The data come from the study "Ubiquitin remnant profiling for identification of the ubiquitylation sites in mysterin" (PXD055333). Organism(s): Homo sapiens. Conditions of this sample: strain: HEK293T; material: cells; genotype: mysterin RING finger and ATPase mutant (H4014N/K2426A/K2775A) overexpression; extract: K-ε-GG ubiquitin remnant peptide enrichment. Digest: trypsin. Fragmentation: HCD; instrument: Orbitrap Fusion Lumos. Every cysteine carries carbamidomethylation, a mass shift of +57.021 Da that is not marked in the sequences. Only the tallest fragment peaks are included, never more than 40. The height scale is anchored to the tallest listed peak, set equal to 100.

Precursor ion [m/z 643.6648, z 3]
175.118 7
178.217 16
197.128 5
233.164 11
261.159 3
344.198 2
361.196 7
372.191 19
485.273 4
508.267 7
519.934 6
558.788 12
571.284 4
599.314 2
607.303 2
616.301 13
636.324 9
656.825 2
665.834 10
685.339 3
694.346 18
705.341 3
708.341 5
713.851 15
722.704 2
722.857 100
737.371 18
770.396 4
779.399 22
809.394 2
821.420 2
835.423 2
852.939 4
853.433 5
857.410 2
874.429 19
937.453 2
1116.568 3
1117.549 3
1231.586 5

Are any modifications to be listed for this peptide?
Yes. Modification list: cyclisation to pyroglutamate on the N-terminus and a diglycine remnant of ubiquitin on K9.

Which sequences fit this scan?
(pyro)-QIFLGGVDK(gg)HTQFWR (99%)

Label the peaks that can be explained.
y1+ at 175.118, y2+ at 361.196, y3+ at 508.267, y4+ at 636.324, y5+ at 737.371, y6+ at 874.429, y7+ at 1116.568, y7++ at 558.788, y8+ at 1231.586, y8++ at 616.301, y9++ at 665.834, y10++ at 694.346, y11++ at 722.857, y12++ at 779.399, y12+++ at 519.934, y13++ at 852.939, b3+ at 372.191, b4+ at 485.273, b6+ at 599.314, y6-NH3+ at 857.410, y9-H2O++ at 656.825, y10-H2O++ at 685.339, y11-H2O++ at 713.851, y12-H2O++ at 770.396, a2+ at 197.128, a3+ at 344.198, IF-CO internal at 233.164, IF internal at 261.159, y13++ isotope at 853.433